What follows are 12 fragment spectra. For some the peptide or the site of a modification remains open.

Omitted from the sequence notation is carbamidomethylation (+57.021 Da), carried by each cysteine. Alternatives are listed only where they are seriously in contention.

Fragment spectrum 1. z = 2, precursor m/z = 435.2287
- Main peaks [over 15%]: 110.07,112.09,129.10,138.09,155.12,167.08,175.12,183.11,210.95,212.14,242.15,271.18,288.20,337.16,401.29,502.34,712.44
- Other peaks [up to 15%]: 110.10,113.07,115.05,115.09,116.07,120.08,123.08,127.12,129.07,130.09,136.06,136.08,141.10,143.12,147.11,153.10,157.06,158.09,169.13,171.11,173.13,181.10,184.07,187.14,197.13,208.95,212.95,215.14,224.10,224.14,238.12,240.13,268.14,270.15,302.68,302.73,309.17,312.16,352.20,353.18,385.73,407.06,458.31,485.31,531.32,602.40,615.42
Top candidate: S[+79.9663]SITLIR
How sure: about even
Competing matches: SS[+79.9663]ITLIR (about even)
Localization is not certain.
Ions assigned for the first candidate: y4 502.34; y1 175.12; y3 401.29; y2 288.20; y2-NH3 271.18; immonium R-NH3 112.09; y1-NH3 158.09; b2-H3PO4 157.06; b3-H3PO4 270.15; y5 615.42; y4-NH3 485.31

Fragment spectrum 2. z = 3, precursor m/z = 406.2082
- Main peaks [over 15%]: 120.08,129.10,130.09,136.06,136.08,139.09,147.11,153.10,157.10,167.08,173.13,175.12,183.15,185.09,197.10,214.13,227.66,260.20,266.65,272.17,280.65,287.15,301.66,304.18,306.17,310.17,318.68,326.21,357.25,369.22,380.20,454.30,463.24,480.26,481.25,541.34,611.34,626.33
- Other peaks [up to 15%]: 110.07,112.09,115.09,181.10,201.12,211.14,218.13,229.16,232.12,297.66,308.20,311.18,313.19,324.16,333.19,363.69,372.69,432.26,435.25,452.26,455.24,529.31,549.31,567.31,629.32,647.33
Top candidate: GRPST[+79.9663]PSPPLK
How sure: about even
Competing matches: GRPS[+79.9663]TPSPPLK (about even)
Localization is not certain.
Ions assigned for the first candidate: y4 454.30; y1-H2O 129.10; y1 147.11; b2-NH3 197.10; y3 357.25; y1-NH3 130.09; b2 214.13; b5-H3PO4 481.25; b4-H2O 380.20; y4^2 227.66; y5 541.34; y2 260.20; b3 311.18; immonium R-NH3 112.09; internal PPL 308.20

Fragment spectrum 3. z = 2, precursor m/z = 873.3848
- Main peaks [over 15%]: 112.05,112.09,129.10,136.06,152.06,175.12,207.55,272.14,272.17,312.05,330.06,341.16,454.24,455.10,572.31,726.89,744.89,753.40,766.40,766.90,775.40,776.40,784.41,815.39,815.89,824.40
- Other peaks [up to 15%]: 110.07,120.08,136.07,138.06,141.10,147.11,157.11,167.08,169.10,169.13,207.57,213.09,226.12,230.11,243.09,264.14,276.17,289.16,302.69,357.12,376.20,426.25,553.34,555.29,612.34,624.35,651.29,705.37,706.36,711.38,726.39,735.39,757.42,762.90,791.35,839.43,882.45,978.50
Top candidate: RDS[+79.9663]IVASPTS[+79.9663]PVSNR
How sure: more likely than not
Competing matches: RDS[+79.9663]IVAS[+79.9663]PTSPVSNR (less likely)
Localization is not certain.
Ions assigned for the first candidate: y5 572.31; y1 175.12; b2 272.14; b3-H3PO4 341.16; b4-H3PO4 454.24; p-H3PO4^2 824.40; immonium R-NH3 112.09; b5 651.29; y3 376.20; b7-H3PO4 711.38; b6-H3PO4 624.35; y1-H2O 157.11; y8-H3PO4 839.43; b7-H2O 791.35; y5-NH3 555.29; y2 289.16

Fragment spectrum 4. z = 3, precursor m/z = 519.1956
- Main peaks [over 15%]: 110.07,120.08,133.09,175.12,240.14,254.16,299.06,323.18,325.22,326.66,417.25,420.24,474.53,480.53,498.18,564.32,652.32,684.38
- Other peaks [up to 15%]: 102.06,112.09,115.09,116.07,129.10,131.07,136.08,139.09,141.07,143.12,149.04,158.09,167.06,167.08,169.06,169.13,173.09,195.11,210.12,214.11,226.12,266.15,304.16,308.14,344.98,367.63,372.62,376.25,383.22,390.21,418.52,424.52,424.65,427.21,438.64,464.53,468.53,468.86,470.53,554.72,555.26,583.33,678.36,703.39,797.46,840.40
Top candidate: unassigned

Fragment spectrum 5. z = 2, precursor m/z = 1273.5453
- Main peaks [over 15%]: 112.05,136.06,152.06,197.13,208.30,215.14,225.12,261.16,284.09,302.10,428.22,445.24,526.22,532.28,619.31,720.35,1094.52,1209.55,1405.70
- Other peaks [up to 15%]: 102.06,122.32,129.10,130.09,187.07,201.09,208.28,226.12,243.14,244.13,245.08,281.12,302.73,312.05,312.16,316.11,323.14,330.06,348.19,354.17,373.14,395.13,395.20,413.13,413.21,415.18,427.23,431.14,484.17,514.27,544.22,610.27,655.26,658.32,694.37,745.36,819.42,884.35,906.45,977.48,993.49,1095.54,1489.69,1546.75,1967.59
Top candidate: no reliable match

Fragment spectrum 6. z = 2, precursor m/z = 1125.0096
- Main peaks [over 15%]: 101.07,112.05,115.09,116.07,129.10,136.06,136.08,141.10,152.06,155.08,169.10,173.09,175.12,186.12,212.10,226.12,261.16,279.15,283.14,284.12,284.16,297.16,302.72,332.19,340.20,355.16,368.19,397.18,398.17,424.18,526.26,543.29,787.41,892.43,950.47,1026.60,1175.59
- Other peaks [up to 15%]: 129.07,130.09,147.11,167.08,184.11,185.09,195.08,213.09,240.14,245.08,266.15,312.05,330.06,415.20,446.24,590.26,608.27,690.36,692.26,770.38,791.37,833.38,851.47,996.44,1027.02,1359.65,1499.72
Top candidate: no peptide assigned

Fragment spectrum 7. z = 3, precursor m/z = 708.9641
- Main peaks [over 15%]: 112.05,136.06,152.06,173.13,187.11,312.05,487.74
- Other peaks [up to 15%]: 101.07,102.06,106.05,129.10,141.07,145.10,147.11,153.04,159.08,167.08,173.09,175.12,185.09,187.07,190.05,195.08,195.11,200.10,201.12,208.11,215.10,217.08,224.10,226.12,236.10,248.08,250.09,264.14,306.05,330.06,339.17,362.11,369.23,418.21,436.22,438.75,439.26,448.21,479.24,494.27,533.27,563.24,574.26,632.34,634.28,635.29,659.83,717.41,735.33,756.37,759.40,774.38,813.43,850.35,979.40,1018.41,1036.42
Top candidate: no reliable match

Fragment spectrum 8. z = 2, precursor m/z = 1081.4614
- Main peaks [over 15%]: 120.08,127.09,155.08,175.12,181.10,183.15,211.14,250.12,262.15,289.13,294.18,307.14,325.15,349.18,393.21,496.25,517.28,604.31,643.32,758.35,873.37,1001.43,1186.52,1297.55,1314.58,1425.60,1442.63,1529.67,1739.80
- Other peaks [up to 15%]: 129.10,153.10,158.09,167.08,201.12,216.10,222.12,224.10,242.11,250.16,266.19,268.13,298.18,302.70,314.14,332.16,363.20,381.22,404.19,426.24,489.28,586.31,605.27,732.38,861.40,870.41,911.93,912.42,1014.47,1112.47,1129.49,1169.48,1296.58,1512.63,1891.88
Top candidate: GPST[+79.9663]PLSQQGQQDDFFSSR
How sure: highly likely
Competing matches: none found
Mods: phosphorylation on T4
Molecular formula: C88H133N26O36P
Calculated mass: 2160.9113 Da
Ions assigned: y5 643.32; a2 127.09; b2 155.08; y10 1186.52; y3 349.18; y6 758.35; y13 1529.67; y4 496.25; b4-H3PO4 325.15; y1 175.12; internal PL-CO 183.15; y11 1314.58; y2 262.15; y8 1001.43; y11-NH3 1297.55; y7 873.37; internal PL 211.14; immonium F 120.08; y12 1442.63; y15 1739.80; y12-NH3 1425.60; y15^2 870.41; internal PLS 298.18; internal SQ 216.10; b3-H2O 224.10; b3 242.11; y13-NH3 1512.63; y15-H2O^2 861.40; y10-NH3 1169.48; y1-NH3 158.09; y9 1129.49; internal PLSQ 426.24; internal QQG 314.14; internal LS 201.12; y3-NH3 332.16; y16-H3PO4^2 isotope 912.42; y9-NH3 1112.47; y16-H3PO4^2 911.93

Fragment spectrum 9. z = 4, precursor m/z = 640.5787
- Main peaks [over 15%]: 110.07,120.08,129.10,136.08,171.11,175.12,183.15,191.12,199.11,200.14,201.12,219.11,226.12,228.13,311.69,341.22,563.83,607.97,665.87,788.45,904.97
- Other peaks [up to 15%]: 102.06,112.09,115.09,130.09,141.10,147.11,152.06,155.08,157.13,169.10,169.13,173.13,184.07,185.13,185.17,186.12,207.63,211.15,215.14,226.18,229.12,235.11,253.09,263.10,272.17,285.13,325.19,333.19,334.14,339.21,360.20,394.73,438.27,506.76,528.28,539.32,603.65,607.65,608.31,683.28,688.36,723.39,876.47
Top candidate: no reliable match

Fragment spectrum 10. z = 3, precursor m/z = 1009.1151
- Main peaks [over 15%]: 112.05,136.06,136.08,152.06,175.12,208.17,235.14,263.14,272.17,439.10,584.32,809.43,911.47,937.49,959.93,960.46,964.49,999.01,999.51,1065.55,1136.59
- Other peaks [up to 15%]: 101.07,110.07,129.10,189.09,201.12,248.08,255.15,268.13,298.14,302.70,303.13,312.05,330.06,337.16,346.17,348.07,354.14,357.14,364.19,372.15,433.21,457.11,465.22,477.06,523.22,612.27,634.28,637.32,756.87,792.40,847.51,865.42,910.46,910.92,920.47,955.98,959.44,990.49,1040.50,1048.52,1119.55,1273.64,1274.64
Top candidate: no confident match

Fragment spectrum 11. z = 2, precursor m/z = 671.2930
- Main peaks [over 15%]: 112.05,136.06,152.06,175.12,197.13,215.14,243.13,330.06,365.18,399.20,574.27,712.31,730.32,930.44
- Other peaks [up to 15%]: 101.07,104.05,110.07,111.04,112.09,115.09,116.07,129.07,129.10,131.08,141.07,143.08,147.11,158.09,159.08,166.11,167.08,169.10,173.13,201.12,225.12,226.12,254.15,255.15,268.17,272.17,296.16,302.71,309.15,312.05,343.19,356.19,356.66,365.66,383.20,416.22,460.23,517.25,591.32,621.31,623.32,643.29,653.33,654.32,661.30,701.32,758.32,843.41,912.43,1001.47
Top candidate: ELASLS[+79.9663]SGGGNNR
How sure: more likely than not
Competing matches: ELASLSS[+79.9663]GGGNNR (less likely)
Localization is not certain.
Ions assigned for the first candidate: a2 215.14; y1 175.12; y8-H3PO4 730.32; b2 243.13; y6 574.27; y10-H3PO4 930.44; y9-H3PO4 843.41; y11-H3PO4 1001.47; b4-H2O 383.20; b2-H2O 225.12; y7-H2O 643.29; b3-H2O 296.16; y5 517.25; y7 661.30; immonium R-NH3 112.09; y1-NH3 158.09; y4 460.23; y8-H3PO4^2 365.66

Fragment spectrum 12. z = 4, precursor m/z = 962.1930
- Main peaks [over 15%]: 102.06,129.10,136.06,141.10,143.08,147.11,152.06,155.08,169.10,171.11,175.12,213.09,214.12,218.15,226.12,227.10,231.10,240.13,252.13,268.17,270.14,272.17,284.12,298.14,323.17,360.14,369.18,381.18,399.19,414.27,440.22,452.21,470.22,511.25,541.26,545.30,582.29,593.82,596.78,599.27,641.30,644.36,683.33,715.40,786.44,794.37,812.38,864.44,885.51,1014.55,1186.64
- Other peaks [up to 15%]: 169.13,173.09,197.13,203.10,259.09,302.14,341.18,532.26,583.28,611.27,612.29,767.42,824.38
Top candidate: no peptide assigned

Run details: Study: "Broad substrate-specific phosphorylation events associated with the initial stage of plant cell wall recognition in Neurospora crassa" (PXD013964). Sample origin: Neurospora crassa. Acquisition instrument: Q Exactive.